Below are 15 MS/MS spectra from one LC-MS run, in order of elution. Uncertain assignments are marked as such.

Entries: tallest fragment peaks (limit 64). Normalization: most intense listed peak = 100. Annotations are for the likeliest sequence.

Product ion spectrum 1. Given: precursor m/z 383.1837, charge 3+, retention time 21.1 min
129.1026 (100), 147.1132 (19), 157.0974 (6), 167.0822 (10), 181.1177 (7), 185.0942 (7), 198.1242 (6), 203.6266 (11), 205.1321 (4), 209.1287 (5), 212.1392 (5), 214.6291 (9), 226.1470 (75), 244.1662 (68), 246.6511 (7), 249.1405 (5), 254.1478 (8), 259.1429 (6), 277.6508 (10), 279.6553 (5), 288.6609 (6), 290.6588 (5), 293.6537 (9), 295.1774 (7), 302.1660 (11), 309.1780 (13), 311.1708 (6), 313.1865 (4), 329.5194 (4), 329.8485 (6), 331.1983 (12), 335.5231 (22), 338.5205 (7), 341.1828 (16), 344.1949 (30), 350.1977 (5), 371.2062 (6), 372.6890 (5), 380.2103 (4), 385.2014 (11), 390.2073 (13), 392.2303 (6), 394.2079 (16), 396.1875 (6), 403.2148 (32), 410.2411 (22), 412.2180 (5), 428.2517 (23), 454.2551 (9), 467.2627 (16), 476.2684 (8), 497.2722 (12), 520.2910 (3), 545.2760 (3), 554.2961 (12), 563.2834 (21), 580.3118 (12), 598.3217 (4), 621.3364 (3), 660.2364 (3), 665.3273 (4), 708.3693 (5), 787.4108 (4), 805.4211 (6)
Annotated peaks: 147.11 is y_1 +K; 244.17 is y_2 +P; 331.20 is y_3 +S; 428.25 is y_4 +P; 214.63 is y_4++; 129.10 is y_1-H2O; 313.19 is y_3-H2O; 157.10 is y_3-H2O++; 410.24 is y_4-H2O; 497.27 is y_5-H3PO4; 249.14 is y_5-H3PO4++
Match: LPSSPAS[Phospho]PSPK
Confidence: 85%
Close rivals: LPSS[Phospho]PASPSPK (10%)
Modified residues: phosphorylation on S7 | Matched intensity: 35% | Cleavages seen: 4 of 10 | Protein: Band 4.1-like protein 1 (EPB41L1, Q9H4G0) | Neutral mass: 1146.529 Da

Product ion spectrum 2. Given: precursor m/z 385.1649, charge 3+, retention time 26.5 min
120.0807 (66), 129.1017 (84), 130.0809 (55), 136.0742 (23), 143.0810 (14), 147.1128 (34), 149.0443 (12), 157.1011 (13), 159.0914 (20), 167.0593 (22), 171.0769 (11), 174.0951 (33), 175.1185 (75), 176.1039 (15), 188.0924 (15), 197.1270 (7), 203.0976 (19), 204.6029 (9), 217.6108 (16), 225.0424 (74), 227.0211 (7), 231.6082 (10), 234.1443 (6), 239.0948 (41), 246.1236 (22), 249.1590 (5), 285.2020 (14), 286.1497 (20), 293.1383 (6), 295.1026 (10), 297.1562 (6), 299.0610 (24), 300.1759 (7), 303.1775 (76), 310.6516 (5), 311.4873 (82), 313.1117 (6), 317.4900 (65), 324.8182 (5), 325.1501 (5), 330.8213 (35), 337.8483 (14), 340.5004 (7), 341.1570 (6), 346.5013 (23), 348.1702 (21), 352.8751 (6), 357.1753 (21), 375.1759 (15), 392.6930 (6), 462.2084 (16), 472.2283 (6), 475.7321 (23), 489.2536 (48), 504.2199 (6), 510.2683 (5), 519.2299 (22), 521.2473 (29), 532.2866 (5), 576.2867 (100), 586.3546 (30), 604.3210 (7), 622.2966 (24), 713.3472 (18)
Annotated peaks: 175.12 is y_1 +R; 303.18 is y_2 +Q; 489.25 is y_3 +W; 576.29 is y_4 +S; 713.35 is y_5 +H; 357.18 is y_5++; 392.69 is y_6++ +A; 286.15 is y_2-NH3; 472.23 is y_3-NH3; 348.17 is y_5-H2O++; 171.08 is b_2-H3PO4; 159.09 is imm(W)
Match: S[Phospho]TTAHSWQR
Confidence: 60%
Close rivals: ST[Phospho]TAHSWQR (35%)
Protein: G patch domain-containing protein 8 (GPATCH8, Q9UKJ3) | Neutral mass: 1152.473 Da

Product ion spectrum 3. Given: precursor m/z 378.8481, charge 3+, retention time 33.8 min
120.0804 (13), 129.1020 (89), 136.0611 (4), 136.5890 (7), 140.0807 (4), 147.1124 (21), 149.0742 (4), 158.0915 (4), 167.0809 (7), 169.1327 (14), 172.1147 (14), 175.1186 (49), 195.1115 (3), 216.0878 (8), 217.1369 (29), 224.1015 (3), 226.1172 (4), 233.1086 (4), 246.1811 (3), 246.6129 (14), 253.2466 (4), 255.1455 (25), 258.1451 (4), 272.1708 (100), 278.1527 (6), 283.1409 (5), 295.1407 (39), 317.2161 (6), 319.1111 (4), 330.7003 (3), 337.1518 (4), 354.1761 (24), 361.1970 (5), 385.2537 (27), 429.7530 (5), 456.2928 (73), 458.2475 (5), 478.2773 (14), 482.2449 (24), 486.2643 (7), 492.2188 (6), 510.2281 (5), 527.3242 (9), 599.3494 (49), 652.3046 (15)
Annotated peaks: 175.12 is y_1 +R; 272.17 is y_2 +P; 136.59 is y_2++; 385.25 is y_3 +L; 456.29 is y_4 +A; 527.32 is y_5 +A; 158.09 is y_1-NH3; 255.15 is y_2-NH3; 167.08 is b_2-H3PO4; 295.14 is b_3-H3PO4; 510.23 is b_5-H3PO4; 652.30 is b_7-H3PO4; 226.12 is int. PQ; 354.18 is int. PQQ
Match: S[Phospho]PQQSAALPR
Confidence: 90%
Close rivals: SPQQS[Phospho]AALPR (10%)
Modified residues: phosphorylation on S1 | Matched intensity: 51% | Cleavages seen: 5 of 9 | Protein: Condensin-2 complex subunit H2 (NCAPH2, Q6IBW4) | Neutral mass: 1133.522 Da

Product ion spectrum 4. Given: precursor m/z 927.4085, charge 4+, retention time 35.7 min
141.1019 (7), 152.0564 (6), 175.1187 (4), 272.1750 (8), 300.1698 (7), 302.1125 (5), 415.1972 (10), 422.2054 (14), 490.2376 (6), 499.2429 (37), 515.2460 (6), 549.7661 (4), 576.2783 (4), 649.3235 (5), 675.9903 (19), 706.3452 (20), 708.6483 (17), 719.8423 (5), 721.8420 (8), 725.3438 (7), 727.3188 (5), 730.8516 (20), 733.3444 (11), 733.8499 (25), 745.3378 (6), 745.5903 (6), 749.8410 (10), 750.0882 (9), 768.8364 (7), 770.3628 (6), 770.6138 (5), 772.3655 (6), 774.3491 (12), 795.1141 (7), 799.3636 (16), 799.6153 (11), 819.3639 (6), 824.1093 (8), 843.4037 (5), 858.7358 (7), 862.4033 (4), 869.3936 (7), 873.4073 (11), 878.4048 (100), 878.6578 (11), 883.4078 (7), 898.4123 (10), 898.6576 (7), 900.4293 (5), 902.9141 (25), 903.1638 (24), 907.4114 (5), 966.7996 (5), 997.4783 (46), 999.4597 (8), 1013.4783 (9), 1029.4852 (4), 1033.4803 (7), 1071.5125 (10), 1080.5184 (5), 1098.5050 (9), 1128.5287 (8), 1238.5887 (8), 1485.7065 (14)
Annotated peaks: 175.12 is y_1 +R; 649.32 is y_7; 706.35 is y_8 +G; 843.40 is y_9 +H; 422.21 is y_9++; 900.43 is y_10 +G; 997.48 is y_11 +P; 499.24 is y_11++; 549.77 is y_12++ +T; 730.85 is y_16++; 708.65 is y_22+++; 300.17 is b_2 +IW; 415.20 is b_3 +D; 883.41 is y_10-NH3; 490.24 is y_11-H2O++; 1080.52 is y_12-H2O; 576.28 is y_13-H2O++; 721.84 is y_16-H2O++; 772.37 is y_17-H3PO4++; 1013.48 is y_22-H3PO4++; 1485.71 is b_15-H3PO4; 272.18 is a_2; 902.91 is prec-H3PO4++++; 302.11 is int. WD; 903.16 is prec-H3PO4++++ isotope
Match: IWDPTPSHT[Phospho]PAGAATPGRGDT[Phospho]PGHATPGHGGATSSAR
Confidence: 25%
Close rivals: IWDPT[Phospho]PSHTPAGAATPGRGDT[Phospho]PGHATPGHGGATSSAR (20%); IWDPTPSHTPAGAAT[Phospho]PGRGDT[Phospho]PGHATPGHGGATSSAR (15%); IWDPTPS[Phospho]HTPAGAATPGRGDT[Phospho]PGHATPGHGGATSSAR (10%); other (30%)
Neutral mass: 3705.605 Da

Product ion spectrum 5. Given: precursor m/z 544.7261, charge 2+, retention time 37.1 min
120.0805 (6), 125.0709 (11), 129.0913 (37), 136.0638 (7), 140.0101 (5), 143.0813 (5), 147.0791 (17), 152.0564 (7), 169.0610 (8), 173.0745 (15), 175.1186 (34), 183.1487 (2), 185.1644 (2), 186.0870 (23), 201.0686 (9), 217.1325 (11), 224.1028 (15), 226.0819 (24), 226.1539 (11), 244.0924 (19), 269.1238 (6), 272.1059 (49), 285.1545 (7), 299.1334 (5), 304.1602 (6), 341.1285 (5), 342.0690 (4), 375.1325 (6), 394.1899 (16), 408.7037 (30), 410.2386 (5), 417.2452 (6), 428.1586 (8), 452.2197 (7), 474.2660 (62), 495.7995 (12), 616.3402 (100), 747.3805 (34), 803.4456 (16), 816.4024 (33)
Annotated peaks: 175.12 is y_1 +R; 304.16 is y_2 +E; 417.25 is y_3 +L; 474.27 is y_4 +G; 616.34 is y_6 +AA; 747.38 is y_7 +M; 342.07 is b_3 +SSS[Phospho]; 816.40 is y_8-H3PO4; 408.70 is y_8-H3PO4++; 452.22 is y_9-H3PO4++; 244.09 is b_3-H3PO4; 375.13 is b_4-H3PO4; 143.08 is int. AA
Match: SSS[Phospho]MAAGLER
Confidence: 95%
Modified residues: phosphorylation on S3 | Matched intensity: 51% | Cleavages seen: 6 of 9 | Protein: BAR/IMD domain-containing adapter protein 2 (BAIAP2, Q9UQB8) | Neutral mass: 1087.438 Da

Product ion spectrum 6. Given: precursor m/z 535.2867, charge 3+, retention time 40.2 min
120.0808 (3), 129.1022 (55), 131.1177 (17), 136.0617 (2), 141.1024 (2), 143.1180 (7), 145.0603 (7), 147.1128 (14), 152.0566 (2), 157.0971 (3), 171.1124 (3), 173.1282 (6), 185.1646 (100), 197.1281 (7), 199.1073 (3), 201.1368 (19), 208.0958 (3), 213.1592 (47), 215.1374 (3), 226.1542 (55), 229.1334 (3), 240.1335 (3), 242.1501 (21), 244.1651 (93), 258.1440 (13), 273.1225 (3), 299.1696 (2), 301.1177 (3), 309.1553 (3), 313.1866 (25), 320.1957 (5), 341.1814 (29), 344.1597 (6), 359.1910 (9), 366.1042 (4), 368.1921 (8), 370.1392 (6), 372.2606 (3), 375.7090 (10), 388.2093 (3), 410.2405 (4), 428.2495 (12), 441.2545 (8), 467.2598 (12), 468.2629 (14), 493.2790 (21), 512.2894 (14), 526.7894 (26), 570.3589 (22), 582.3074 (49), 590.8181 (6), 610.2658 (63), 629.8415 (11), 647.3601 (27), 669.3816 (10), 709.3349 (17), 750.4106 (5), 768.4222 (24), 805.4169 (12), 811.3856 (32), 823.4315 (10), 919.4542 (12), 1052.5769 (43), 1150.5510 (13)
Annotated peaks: 147.11 is y_1 +K; 244.17 is y_2 +P; 372.26 is y_3 +K; 570.36 is y_5 +PT; 1150.55 is y_11; 213.16 is b_2 +IV; 129.10 is y_1-H2O; 226.15 is y_2-H2O; 320.20 is y_6-H3PO4++; 768.42 is y_7-H3PO4; 441.25 is y_8-H3PO4++; 1052.58 is y_11-H3PO4; 526.79 is y_11-H3PO4++; 590.82 is y_12-H3PO4++; 647.36 is y_13-H3PO4++; 185.16 is a_2; 299.17 is int. LQG; 366.10 is int. S[Phospho]PT
Match: IVLQGGGLES[Phospho]PTKPK
Confidence: 99%
Modified residues: phosphorylation on S10 | Matched intensity: 51% | Cleavages seen: 6 of 14 | Protein: Homeobox protein BarH-like 1 (BARX1, Q9HBU1) | Neutral mass: 1602.838 Da

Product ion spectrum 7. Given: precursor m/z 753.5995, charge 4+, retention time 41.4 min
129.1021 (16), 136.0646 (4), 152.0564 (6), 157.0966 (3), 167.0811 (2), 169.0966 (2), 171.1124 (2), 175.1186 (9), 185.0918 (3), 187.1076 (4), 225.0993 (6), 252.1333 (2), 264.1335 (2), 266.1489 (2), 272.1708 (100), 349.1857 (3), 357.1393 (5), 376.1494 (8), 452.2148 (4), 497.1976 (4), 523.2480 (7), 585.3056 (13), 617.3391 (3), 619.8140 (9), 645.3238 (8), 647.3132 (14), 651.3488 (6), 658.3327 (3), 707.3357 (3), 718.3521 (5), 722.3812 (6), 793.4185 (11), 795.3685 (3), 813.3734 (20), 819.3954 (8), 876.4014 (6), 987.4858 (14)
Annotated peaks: 175.12 is y_1 +R; 272.17 is y_2 +P; 647.31 is y_5 +PYD; 718.35 is y_6 +A; 819.40 is y_7 +T; 987.49 is y_9 +PA; 722.38 is b_8; 793.42 is b_9 +A; 658.33 is b_15-H3PO4++; 157.10 is int. SP-CO; 167.08 is int. SP-H2O; 169.10 is int. PA; 185.09 is int. SP; 252.13 is int. PGP; 266.15 is int. PPA; 357.14 is int. PSGD; 376.15 is int. PYD; 452.21 is int. PGPAE; 523.25 is int. PGPAEA
Match: AAKPGPAEAPS[Phospho]PTASPSGDASPPATAPYDPR
Confidence: 40%
Close rivals: AAKPGPAEAPSPTAS[Phospho]PSGDASPPATAPYDPR (35%); AAKPGPAEAPSPTASPSGDAS[Phospho]PPATAPYDPR (5%); other (20%)
Protein: Zinc finger CCCH domain-containing protein 4 (ZC3H4, Q9UPT8) | Neutral mass: 3010.369 Da

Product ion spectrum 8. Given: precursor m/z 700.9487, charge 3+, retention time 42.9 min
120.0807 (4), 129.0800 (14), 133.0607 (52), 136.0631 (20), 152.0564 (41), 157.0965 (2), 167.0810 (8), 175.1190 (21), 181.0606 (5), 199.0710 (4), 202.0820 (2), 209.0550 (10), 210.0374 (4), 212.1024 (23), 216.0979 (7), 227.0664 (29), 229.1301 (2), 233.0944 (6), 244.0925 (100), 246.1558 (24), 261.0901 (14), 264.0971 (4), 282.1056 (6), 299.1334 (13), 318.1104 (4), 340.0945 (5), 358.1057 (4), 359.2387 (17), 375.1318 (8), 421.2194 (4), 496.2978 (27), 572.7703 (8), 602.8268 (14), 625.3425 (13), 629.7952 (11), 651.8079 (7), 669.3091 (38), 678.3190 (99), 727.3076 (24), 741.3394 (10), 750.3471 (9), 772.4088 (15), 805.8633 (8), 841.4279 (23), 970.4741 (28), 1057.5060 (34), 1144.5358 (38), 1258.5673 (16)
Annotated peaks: 175.12 is y_1 +R; 246.16 is y_2 +A; 359.24 is y_3 +I; 496.30 is y_4 +H; 625.34 is y_5 +E; 772.41 is y_6 +F; 727.31 is y_12++; 244.09 is b_2 +DQ; 375.13 is b_3 +M; 229.13 is y_2-NH3; 841.43 is y_7-H3PO4; 421.22 is y_7-H3PO4++; 970.47 is y_8-H3PO4; 1057.51 is y_9-H3PO4; 1144.54 is y_10-H3PO4; 572.77 is y_10-H3PO4++; 629.80 is y_11-H3PO4++; 678.32 is y_12-H3PO4++; 750.35 is y_14-H3PO4++; 227.07 is b_2-NH3; 358.11 is b_3-NH3; 216.10 is a_2; 202.08 is int. NS; 212.10 is int. PN; 233.09 is int. ME-CO; 261.09 is int. ME; 299.13 is int. SPN; 318.11 is int. MEG; 120.08 is imm(F)
Match: DQMEGSPNSSES[Phospho]FEHIAR
Confidence: 99%
Modified residues: phosphorylation on S12 | Matched intensity: 70% | Cleavages seen: 9 of 17 | Protein: Protein PRRC2C (PRRC2C, Q9Y520) | Neutral mass: 2099.824 Da

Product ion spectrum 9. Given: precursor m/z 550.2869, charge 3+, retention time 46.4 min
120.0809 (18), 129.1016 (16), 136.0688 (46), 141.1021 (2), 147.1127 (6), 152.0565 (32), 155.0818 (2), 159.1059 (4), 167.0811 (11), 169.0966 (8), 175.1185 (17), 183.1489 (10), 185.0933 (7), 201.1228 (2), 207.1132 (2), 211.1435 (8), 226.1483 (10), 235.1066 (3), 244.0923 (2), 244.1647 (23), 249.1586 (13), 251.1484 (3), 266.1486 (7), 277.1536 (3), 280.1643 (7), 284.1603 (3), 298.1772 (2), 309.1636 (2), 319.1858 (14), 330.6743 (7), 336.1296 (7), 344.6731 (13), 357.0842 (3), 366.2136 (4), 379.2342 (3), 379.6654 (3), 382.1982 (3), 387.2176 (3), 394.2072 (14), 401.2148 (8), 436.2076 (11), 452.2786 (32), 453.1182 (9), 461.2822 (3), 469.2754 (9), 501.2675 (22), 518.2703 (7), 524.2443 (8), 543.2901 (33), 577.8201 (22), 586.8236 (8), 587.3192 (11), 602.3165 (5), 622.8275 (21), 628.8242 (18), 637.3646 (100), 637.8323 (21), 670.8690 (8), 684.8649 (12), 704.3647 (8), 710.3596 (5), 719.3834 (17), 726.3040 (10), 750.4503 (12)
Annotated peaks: 147.11 is y_1 +K; 244.16 is y_2 +P; 469.28 is y_5 +GPA; 637.36 is y_7 +PA; 319.19 is y_7++; 750.45 is y_8 +L; 586.82 is y_12++; 211.14 is b_2 +LP; 129.10 is y_1-H2O; 298.18 is y_3-NH3; 577.82 is y_12-H2O++; 670.87 is y_14-H3PO4++; 280.16 is b_3-H3PO4; 379.23 is b_4-H3PO4; 401.21 is b_8-H3PO4++; 183.15 is a_2; 266.15 is int. PAP; 284.16 is int. VPS; 394.21 is int. PAGPA
Match: LPS[Phospho]VPSTHLPAGPAPK
Confidence: 50%
Close rivals: LPSVPS[Phospho]THLPAGPAPK (35%); LPSVPST[Phospho]HLPAGPAPK (10%)
Protein: Charged multivesicular body protein 4a (CHMP4A, Q9BY43) | Neutral mass: 1647.839 Da

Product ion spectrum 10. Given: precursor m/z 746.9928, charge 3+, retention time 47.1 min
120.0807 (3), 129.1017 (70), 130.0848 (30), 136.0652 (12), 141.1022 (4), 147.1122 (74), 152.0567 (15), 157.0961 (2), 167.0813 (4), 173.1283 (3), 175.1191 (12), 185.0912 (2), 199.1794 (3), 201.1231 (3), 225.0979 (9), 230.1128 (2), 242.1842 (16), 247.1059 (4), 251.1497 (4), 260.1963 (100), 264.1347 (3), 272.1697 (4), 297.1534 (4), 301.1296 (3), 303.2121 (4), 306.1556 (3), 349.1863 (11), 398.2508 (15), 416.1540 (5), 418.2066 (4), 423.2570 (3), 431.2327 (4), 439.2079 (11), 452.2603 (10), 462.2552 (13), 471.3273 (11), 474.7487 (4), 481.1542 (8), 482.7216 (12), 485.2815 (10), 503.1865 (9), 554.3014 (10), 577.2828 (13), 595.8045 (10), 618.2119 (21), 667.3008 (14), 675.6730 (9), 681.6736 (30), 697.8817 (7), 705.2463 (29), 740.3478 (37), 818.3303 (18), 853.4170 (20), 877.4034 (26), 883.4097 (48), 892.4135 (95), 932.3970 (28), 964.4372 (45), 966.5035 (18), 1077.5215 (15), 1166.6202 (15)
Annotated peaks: 147.11 is y_1 +K; 260.20 is y_2 +I; 462.26 is y_4 +SD; 577.28 is y_5 +D; 740.35 is y_6 +Y; 877.40 is y_7 +H; 439.21 is y_7++; 964.44 is y_8 +S; 482.72 is y_8++; 1077.52 is y_9 +L; 595.80 is y_10++ +L; 398.25 is b_3 +IQR; 485.28 is b_4 +S; 129.10 is y_1-H2O; 130.08 is y_1-NH3; 242.18 is y_2-H2O; 554.30 is b_5-H3PO4; 173.13 is int. LS-CO; 201.12 is int. LS; 225.10 is int. SH; 301.13 is int. HY; 416.15 is int. HYD; 481.15 is int. YDSD; 503.19 is int. SHYD
Match: IQRSS[Phospho]S[Phospho]TELLSHYDSDIK
Confidence: 40%
Close rivals: IQRSS[Phospho]ST[Phospho]ELLSHYDSDIK (30%); IQRSSS[Phospho]T[Phospho]ELLSHYDSDIK (20%)
Protein: Rho GTPase-activating protein 15 (ARHGAP15, Q53QZ3) | Neutral mass: 2237.957 Da

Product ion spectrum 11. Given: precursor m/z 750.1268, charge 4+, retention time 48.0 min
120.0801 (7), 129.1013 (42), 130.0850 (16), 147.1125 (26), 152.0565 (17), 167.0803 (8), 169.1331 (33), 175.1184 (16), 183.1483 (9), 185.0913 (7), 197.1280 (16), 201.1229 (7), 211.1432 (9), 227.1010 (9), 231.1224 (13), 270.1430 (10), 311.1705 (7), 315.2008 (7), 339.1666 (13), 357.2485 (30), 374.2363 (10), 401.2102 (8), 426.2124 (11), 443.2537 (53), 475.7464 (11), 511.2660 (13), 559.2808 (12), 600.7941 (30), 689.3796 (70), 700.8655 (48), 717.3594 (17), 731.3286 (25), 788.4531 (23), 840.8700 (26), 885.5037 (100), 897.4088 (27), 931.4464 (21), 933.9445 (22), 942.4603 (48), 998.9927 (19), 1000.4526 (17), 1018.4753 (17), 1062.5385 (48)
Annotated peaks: 147.11 is y_1 +K; 374.24 is y_3 +NI; 689.38 is y_6 +SVE; 788.45 is y_7 +V; 885.50 is y_8 +P; 443.25 is y_8++; 426.21 is b_7++; 475.75 is b_8++ +V; 511.27 is b_9++ +A; 1000.45 is b_18++; 129.10 is y_1-H2O; 130.09 is y_1-NH3; 211.14 is b_2-NH3
Match: VKEEHLDVASPDKASS[Phospho]PELPVSVENIK
Confidence: 45%
Close rivals: VKEEHLDVAS[Phospho]PDKASSPELPVSVENIK (30%); VKEEHLDVASPDKAS[Phospho]SPELPVSVENIK (15%)
Protein: Lethal(3)malignant brain tumor-like protein 2 (L3MBTL2, Q969R5) | Neutral mass: 2996.478 Da

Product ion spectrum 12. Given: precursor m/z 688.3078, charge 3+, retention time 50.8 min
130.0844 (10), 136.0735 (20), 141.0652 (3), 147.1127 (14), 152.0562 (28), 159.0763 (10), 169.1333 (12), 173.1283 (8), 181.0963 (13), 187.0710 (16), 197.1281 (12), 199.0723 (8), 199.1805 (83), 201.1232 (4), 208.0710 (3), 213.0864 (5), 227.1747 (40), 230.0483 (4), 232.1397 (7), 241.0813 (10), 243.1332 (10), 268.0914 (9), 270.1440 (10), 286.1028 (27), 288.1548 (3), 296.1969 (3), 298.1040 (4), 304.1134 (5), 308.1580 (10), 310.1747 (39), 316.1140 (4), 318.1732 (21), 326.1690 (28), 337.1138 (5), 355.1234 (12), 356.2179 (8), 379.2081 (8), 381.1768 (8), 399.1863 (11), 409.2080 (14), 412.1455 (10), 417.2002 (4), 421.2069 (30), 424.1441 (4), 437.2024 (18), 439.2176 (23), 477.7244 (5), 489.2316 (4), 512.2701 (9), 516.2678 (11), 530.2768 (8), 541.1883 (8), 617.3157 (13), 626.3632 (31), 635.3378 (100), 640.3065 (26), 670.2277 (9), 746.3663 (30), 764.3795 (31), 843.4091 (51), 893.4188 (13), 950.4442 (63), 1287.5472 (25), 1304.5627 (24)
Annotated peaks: 147.11 is y_1 +K; 310.17 is y_2 +Y; 439.22 is y_3 +E; 635.34 is y_5 +PV; 318.17 is y_5++; 764.38 is y_6 +E; 893.42 is y_7 +E; 950.44 is y_8 +G; 227.17 is b_2 +LL; 356.22 is b_3 +E; 530.28 is b_5 +SS; 130.08 is y_1-NH3; 421.21 is y_3-H2O; 746.37 is y_6-H2O; 512.27 is b_5-H2O; 199.18 is a_2; 159.08 is int. EG-CO; 169.13 is int. PV-CO; 173.13 is int. SL-CO; 187.07 is int. EG; 197.13 is int. PV; 201.12 is int. SL; 243.13 is int. LE; 270.14 is int. SSL-H2O; 286.10 is int. ESS-H2O; 288.15 is int. SSL; 298.10 is int. EGE-H2O; 304.11 is int. ESS; 308.16 is int. EPV-H2O; 316.11 is int. EGE; 326.17 is int. EPV; 417.20 is int. LESS; 489.23 is int. PVEY; 136.07 is imm(Y)
Match: LLESSLS[Phospho]SSEGEEPVEYK
Confidence: 45%
Close rivals: LLESSLSS[Phospho]SEGEEPVEYK (30%); LLESSLSSS[Phospho]EGEEPVEYK (15%)
Protein: Integrin alpha-5 (ITGA5, P08648) | Neutral mass: 2061.902 Da

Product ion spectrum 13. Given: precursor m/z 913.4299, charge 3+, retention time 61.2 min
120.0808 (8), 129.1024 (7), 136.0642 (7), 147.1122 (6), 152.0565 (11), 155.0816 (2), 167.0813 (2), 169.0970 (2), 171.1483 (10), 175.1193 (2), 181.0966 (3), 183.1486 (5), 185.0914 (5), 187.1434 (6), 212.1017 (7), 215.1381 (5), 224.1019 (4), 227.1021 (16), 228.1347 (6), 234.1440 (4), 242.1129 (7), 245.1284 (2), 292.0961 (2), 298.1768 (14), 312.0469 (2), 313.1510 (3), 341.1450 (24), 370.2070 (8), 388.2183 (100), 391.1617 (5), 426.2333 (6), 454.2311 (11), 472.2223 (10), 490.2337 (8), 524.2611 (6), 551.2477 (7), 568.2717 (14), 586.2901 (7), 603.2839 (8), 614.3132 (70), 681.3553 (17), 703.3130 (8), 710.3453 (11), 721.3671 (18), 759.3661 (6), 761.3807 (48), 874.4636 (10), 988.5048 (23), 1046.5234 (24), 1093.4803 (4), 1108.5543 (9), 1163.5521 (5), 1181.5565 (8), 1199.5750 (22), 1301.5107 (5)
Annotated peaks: 147.11 is y_1 +K; 234.14 is y_2 +S; 388.22 is y_4 +PG; 614.31 is y_6 +PE; 761.38 is y_7 +F; 874.46 is y_8 +L; 988.50 is y_9 +N; 721.37 is y_13++; 490.23 is b_5; 759.37 is b_8 +PTA; 129.10 is y_1-H2O; 370.21 is y_4-H2O; 426.23 is b_5-CH4SO; 472.22 is b_5-H2O; 1199.58 is b_14-H3PO4; 171.15 is a_2; 155.08 is int. PG; 224.10 is int. PGS-H2O; 227.10 is int. PE; 228.13 is int. NL; 242.11 is int. PGS; 245.13 is int. FP; 292.10 is int. GSM[Oxidation]; 341.15 is int. PEN; 391.16 is int. VGSM[Oxidation]; 454.23 is int. PENL; 568.27 is int. PENLN; 681.36 is int. PENLNL; 120.08 is imm(F)
Match: VVGSM[Oxidation]PTAGSAGS[Phospho]VPENLNLFPEPGSK
Confidence: 60%
Close rivals: VVGSM[Oxidation]PTAGS[Phospho]AGSVPENLNLFPEPGSK (30%); other (10%)
Protein: Stromal membrane-associated protein 2 (SMAP2, Q8WU79) | Neutral mass: 2737.268 Da

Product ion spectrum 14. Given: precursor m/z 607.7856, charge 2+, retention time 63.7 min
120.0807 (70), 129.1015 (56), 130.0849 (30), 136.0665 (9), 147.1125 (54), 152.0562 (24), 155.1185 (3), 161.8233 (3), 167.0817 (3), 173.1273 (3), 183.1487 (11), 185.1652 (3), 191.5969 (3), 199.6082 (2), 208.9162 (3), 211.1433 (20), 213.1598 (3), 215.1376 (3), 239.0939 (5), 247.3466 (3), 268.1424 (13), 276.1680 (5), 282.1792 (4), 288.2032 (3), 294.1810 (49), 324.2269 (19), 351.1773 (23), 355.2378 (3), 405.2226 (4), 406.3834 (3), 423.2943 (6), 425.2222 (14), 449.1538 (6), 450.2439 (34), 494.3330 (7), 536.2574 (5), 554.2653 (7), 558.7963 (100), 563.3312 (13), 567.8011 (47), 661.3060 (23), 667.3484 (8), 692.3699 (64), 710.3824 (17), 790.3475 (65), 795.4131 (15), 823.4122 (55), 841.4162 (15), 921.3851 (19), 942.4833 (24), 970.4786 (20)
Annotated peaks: 147.11 is y_1 +K; 294.18 is y_2 +F; 425.22 is y_3 +M; 554.27 is y_4 +E; 667.35 is y_5 +I; 268.14 is b_2 +[Gln->pyro-Glu]-QR; 449.15 is b_3 +T[Phospho]; 661.31 is b_5 +VI; 790.35 is b_6 +E; 921.39 is b_7 +M; 129.10 is y_1-H2O; 130.08 is y_1-NH3; 276.17 is y_2-H2O; 536.26 is y_4-H2O; 351.18 is b_3-H3PO4; 450.24 is b_4-H3PO4; 563.33 is b_5-H3PO4; 692.37 is b_6-H3PO4; 823.41 is b_7-H3PO4; 970.48 is b_8-H3PO4; 558.80 is prec-H3PO4++; 185.17 is int. VI-CO; 213.16 is int. VI; 120.08 is imm(F)
Match: [Gln->pyro-Glu]-QRT[Phospho]VIEMFK
Confidence: 99%
Modified residues: cyclisation to pyroglutamate on the N-terminus and phosphorylation on T3 | Matched intensity: 74% | Cleavages seen: 7 of 8 | Protein: Histone-lysine N-methyltransferase EHMT1 (EHMT1, Q9H9B1) | Neutral mass: 1213.557 Da

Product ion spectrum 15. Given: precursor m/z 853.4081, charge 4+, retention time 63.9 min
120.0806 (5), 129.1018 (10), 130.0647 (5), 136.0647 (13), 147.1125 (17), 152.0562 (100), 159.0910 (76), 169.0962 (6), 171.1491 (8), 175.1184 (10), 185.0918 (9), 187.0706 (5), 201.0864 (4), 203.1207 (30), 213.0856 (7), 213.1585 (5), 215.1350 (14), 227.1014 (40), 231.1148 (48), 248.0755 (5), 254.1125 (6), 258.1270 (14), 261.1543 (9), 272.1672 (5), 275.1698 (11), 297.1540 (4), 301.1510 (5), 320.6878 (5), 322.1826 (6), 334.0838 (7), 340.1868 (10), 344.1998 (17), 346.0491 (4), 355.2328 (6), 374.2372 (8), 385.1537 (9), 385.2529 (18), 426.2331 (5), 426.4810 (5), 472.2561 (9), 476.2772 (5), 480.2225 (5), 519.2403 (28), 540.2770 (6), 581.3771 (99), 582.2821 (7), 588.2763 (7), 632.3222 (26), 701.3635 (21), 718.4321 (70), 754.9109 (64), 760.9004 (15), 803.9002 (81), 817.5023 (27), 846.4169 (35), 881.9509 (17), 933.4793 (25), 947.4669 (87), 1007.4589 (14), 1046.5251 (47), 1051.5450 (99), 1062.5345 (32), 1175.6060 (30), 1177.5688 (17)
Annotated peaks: 175.12 is y_1 +R; 385.25 is y_3 +PI; 581.38 is y_5 +PV; 718.43 is y_6 +H; 817.50 is y_7 +V; 760.90 is y_14++; 881.95 is y_16++ +NQ; 1051.55 is y_19++ +PEL; 701.36 is y_19+++; 254.11 is b_3-H3PO4; 334.08 is b_3-H2O; 385.15 is b_4-H3PO4; 340.19 is int. PEL; 540.28 is int. PSLNQ; 582.28 is int. PELNQ; 159.09 is imm(W)
Match: S[Phospho]PSMPSLNQTWPELNQSSEDTAIVHPVPIR
Confidence: 35%
Close rivals: SPS[Phospho]MPSLNQTWPELNQSSEDTAIVHPVPIR (30%); SPSMPS[Phospho]LNQTWPELNQSSEDTAIVHPVPIR (15%); SPSMPSLNQT[Phospho]WPELNQSSEDTAIVHPVPIR (5%)
Protein: Isoform 2 of RalBP1-associated Eps domain-containing protein 1 (REPS1, Q96D71-2) | Neutral mass: 3409.603 Da

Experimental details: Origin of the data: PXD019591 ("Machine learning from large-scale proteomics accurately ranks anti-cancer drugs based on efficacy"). The sample derives from Homo sapiens. Sample conditions: material: cancer cell line. Proteins were cut into peptides with trypsin. Source instrument: Q Exactive Plus.